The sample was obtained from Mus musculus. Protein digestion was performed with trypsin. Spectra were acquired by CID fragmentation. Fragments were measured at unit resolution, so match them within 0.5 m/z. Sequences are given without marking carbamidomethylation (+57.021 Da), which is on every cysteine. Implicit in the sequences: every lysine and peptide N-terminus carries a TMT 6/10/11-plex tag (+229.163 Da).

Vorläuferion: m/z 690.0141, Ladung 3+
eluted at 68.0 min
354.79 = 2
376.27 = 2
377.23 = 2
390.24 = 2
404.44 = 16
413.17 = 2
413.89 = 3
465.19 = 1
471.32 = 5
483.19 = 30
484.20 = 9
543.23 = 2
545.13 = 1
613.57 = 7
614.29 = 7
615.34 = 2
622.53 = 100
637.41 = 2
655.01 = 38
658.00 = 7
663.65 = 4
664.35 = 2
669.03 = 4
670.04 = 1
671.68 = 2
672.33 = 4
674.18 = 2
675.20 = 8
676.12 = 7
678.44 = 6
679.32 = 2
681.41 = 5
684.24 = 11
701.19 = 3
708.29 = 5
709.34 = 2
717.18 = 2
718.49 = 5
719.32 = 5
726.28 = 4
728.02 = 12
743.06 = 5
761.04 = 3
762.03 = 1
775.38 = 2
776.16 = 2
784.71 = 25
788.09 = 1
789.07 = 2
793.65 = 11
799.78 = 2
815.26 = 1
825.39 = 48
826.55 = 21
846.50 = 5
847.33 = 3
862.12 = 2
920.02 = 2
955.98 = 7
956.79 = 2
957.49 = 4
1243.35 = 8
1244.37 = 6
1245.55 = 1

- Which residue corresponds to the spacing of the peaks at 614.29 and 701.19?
  A gap of 86.90 fits serine (S), residue mass 87.03.

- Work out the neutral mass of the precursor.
  2067.020 Da, the result of (m/z minus 1.00728) times 3.

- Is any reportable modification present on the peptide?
  No modifications to list.

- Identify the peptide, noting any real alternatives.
  1. IQPGTVPGCNNSMPGGPR: 0.99

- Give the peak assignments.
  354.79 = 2 [none]
376.27 = 2 [none]
377.23 = 2 [none]
390.24 = 2 [none]
404.44 = 16 [none]
413.17 = 2 [none]
413.89 = 3 [none]
465.19 = 1 [none]
471.32 = 5 [b2]
483.19 = 30 [y5]
484.20 = 9 [y5 iso1]
543.23 = 2 [none]
545.13 = 1 [none]
613.57 = 7 [none]
614.29 = 7 [y6]
615.34 = 2 [y6 iso1]
622.53 = 100 [y12(2+)]
637.41 = 2 [none]
655.01 = 38 [none]
658.00 = 7 [none]
663.65 = 4 [none]
664.35 = 2 [none]
669.03 = 4 [none]
670.04 = 1 [none]
671.68 = 2 [none]
672.33 = 4 [none]
674.18 = 2 [none]
675.20 = 8 [none]
676.12 = 7 [none]
678.44 = 6 [none]
679.32 = 2 [none]
681.41 = 5 [none]
684.24 = 11 [none]
701.19 = 3 [y7]
708.29 = 5 [b5-18]
709.34 = 2 [b5-18 iso1]
717.18 = 2 [none]
718.49 = 5 [none]
719.32 = 5 [none]
726.28 = 4 [b5]
728.02 = 12 [b12(2+)]
743.06 = 5 [none]
761.04 = 3 [none]
762.03 = 1 [none]
775.38 = 2 [none]
776.16 = 2 [none]
784.71 = 25 [b13-18(2+) or b13-17(2+)]
788.09 = 1 [none]
789.07 = 2 [none]
793.65 = 11 [b13(2+)]
799.78 = 2 [none]
815.26 = 1 [none]
825.39 = 48 [b6]
826.55 = 21 [b6 iso1]
846.50 = 5 [none]
847.33 = 3 [none]
862.12 = 2 [none]
920.02 = 2 [none]
955.98 = 7 [none]
956.79 = 2 [none]
957.49 = 4 [none]
1243.35 = 8 [y12]
1244.37 = 6 [y12 iso1]
1245.55 = 1 [none]

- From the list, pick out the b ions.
  b2, b5, b6, b12 and b13.

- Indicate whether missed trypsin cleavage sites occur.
  None present.